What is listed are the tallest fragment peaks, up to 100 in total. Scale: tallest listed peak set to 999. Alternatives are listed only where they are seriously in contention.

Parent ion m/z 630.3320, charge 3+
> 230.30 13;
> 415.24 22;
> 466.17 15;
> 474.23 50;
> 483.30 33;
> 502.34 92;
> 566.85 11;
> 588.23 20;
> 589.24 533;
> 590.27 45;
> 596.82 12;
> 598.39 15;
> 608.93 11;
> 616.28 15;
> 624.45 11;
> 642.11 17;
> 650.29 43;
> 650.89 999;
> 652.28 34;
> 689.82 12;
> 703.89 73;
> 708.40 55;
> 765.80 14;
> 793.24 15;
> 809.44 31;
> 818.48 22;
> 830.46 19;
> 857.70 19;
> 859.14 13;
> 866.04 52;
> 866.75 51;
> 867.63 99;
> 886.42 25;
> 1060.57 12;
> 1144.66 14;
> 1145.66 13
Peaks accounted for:
- 483.30: y4
- 502.34: y6++
- 650.89: y9++
- 708.40: y10++
- 474.23: b2
- 589.24: b3
- 886.42: b6
- 703.89: b8++
- 809.44: b10++
- 590.27: b3 isotope
Likeliest peptide: [+229.1629]-EDDPAEYK[+229.1629]PNPR - 0.99
Modified residues: a TMT 6/10/11-plex tag on the N-terminus and a TMT 6/10/11-plex tag on K8
Share of listed intensity explained: 77%
Backbone bonds with an ion: 5 of 11
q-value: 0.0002
Protein: Serine/threonine-protein phosphatase (PAPYR_4344, A0ABQ8UK64)
Species: Paratrimastix pyriformis
Precursor neutral mass: 1887.974 Da
Residues the ladder does not order: E1-D2, P4-E6, Y7-K8, P9-N10, P11-R12

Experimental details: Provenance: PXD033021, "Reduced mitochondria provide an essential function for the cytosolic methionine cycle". The origin of the sample is Paratrimastix pyriformis. Experimental condition: material: cells; tmt channels: differential centrifugation subcellular fractions (LOPIT). The digesting enzyme was trypsin. Acquisition: CID on Orbitrap Fusion. MS2 resolution: low (0.5 m/z tolerance).